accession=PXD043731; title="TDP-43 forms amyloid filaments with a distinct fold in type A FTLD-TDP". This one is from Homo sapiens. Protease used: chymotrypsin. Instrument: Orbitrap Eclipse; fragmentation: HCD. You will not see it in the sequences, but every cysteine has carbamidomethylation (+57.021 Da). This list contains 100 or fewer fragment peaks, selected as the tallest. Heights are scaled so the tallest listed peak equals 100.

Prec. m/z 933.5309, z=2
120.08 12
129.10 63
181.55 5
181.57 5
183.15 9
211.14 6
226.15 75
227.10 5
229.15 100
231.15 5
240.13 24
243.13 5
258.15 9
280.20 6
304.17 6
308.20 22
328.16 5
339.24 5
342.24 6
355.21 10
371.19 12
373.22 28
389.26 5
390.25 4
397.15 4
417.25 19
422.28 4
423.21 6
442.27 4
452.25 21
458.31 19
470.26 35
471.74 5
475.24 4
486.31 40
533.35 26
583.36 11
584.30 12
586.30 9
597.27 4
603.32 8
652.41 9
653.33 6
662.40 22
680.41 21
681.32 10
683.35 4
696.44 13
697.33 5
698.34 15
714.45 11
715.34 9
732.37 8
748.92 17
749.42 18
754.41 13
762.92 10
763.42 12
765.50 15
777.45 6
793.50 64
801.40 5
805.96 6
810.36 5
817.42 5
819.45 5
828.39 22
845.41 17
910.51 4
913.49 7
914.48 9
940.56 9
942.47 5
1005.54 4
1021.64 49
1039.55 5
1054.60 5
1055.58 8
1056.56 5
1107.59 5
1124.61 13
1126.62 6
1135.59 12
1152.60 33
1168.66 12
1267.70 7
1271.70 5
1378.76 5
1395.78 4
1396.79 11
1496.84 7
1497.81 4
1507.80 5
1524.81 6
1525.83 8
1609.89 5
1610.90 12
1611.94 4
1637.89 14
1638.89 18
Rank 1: (ac)-AEKVNNFPPLPKFIPL
Probability: 0.99
PTMs: acetylation on the N-terminus | Formula: C91H140N20O22 | Calculated monoisotopic mass: 1865.0451 Da | Backbone bonds with an ion: 9 of 15 | Source protein: Secretory carrier-associated membrane protein 5 (SCAMP5, Q8TAC9) | Protein positions: 2-17 | Order not shown by the fragments: A1-K3, P9-L10, P11-F13, P15-L16
Interpreted peaks: 229.15 y2 +PL; 342.24 y3 +I; 714.45 y6 +PKF; 1021.64 y9 +PPL; 1396.79 y12 +NNF; 371.19 b3 +(ac)-AEK; 470.26 b4 +V; 584.30 b5 +N; 698.34 b6 +N; 845.41 b7 +F; 942.47 b8 +P; 471.74 b8^2+; 1152.60 b10 +PL; 1524.81 b13 +PKF; 762.92 b13^2+; 1637.89 b14 +I; 819.45 b14^2+; 211.14 y2-18; 452.25 b4-18; 681.32 b6-17; 828.39 b7-17; 1135.59 b10-17; 1507.80 b13-17; 754.41 b13-17^2+; 442.27 a4; 817.42 a7; 1124.61 a10; 308.20 int PPL; 328.16 int VNN; 339.24 int LPK; 373.22 int PKF; 486.31 int LPKF; 533.35 int PPLPK; 583.36 int PLPKF; 680.41 int PPLPKF; 696.44 int PLPKFI; 120.08 imm. F; 763.42 b13^2+ isotope; 1638.89 b14 isotope